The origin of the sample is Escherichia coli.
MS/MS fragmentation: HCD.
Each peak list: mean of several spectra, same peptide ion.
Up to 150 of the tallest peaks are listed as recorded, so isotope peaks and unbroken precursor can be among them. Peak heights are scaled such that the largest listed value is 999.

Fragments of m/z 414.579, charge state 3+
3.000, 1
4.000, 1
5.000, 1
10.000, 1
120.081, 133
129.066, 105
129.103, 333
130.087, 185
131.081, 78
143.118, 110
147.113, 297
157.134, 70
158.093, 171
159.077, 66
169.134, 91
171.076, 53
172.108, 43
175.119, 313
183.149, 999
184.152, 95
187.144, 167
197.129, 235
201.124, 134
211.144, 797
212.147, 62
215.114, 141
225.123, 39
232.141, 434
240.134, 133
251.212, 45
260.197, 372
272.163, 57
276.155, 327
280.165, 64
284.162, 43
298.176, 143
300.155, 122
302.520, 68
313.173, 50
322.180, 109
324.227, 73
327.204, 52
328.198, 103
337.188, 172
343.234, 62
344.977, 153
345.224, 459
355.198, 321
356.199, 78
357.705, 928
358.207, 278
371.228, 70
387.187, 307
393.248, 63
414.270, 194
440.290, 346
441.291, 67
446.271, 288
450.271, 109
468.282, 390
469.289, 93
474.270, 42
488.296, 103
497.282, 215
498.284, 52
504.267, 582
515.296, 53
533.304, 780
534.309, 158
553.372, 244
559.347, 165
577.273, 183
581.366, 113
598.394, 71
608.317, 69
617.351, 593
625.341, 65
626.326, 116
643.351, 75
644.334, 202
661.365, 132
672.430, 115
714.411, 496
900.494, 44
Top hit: LPLSGIQSTLGR [near certain]
Formula: C54H96N16O17
Matched intensity: 48%
Bonds covered: 9 of 11
Protein: Hydrogenase-1 large chain (hyaB, P0ACD8)
Position in protein: 440-451
Stretches of unproven order: L1-P2, S4-G5
Assigned peaks: 158.093 is y1-NH3 | 175.119 is y1 | 183.149 is a2 | 184.152 is a2 iso1 | 211.144 is b2 | 212.147 is b2 iso1 | 215.114 is y2-NH3 | 232.141 is y2 | 272.163 is internal TLG | 280.165 is internal PLS-H2O | 298.176 is internal PLS | 322.180 is y6-H2O++ | 324.227 is b3 | 328.198 is y3-NH3 | 345.224 is y3 | 355.198 is internal PLSG | 356.199 is internal PLSG iso1 | 371.228 is internal LSGI | 393.248 is b4-H2O | 440.290 is a5 | 441.291 is a5 iso1 | 446.271 is y4 | 450.271 is b5-H2O | 468.282 is b5 | 469.289 is b5 iso1 | 515.296 is y5-H2O | 533.304 is y5 | 534.309 is y5 iso1 | 553.372 is a6 | 581.366 is b6 | 643.351 is y6-H2O | 644.334 is y6-NH3 | 661.365 is y6 | 900.494 is y9-H2O